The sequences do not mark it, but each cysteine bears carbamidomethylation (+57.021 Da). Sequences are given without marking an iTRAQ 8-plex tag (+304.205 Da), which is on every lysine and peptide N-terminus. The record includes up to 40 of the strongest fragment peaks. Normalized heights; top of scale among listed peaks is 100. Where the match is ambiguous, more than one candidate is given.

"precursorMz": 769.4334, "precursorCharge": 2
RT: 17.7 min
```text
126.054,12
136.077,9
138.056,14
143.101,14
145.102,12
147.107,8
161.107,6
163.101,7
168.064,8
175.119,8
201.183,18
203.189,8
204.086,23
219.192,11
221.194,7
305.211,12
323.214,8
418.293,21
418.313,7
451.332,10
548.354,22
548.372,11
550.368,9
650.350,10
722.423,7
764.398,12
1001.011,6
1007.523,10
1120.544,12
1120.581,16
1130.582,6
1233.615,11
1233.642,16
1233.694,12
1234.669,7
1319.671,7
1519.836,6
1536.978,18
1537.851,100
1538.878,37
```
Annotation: 136.077 = immonium Y, 175.119 = y1, 305.211 = tag ion, 418.293 = b1, 650.350 = y5, 764.398 = y6, 1120.581 = y9, 1537.851 = prec
Potential peptides: {"IIQDNIQYAR": "good, 90%"}
Chemical formula: C61[13C]7H112N19[15N]O20; Calculated monoisotopic mass: 1536.8567 Da; Share of listed intensity explained: 34%; Cleavages seen: 4 of 9; Observed mass: 1536.852 Da

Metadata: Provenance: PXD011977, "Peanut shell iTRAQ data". The sample comes from Arachis hypogaea. The sample: run type: fraction series; material: shell; extract: high-pH reversed-phase peptide fraction; itraq channels: mixed treatment conditions. Digestion of the proteins employed trypsin. Data acquired on TripleTOF 5600.